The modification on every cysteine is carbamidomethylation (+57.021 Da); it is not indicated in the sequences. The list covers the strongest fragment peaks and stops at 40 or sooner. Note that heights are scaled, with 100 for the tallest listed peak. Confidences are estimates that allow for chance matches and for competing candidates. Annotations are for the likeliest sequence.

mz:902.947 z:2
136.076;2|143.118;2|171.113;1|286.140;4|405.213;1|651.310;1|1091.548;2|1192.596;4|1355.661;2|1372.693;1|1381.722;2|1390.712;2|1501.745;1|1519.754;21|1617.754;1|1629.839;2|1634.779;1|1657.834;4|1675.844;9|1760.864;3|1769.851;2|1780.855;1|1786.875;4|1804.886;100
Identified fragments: 651.310 (y5); 1372.693 (y11); 1519.754 (y12); 1634.779 (y13); 171.113 (b2); 286.140 (b3); 1381.722 (b12); 1657.834 (b14); 1091.548 (y9-NH3); 1192.596 (y10-NH3); 1355.661 (y11-NH3); 1501.745 (y12-H2O); 1617.754 (y13-NH3); 143.118 (a2); 1629.839 (a14); 1804.886 (parent); 136.076 (imm(Y))
Sequence: GIDFYTSITRARFEE [90%]
PTMs: none | Formula: C81H121N21O26 | Monoisotopic mass: 1803.8792 Da | Matched intensity: 87% | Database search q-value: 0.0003 | Neutral mass: 1803.879 Da | Stretches of unproven order: G1-I2, Y5-R10, A11-R12, F13-E14

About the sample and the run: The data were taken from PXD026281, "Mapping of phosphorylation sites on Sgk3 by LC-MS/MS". This sample is of Homo sapiens origin. Sample conditions: strain: HEK 293T cells (expression host); material: purified recombinant Sgk3 protein; extract: GluC digest. Proteolysis: Glu-C. Acquired on Q Exactive. These are deconvoluted peaks, so an ion of higher charge, the precursor included, can appear at its 1+ m/z.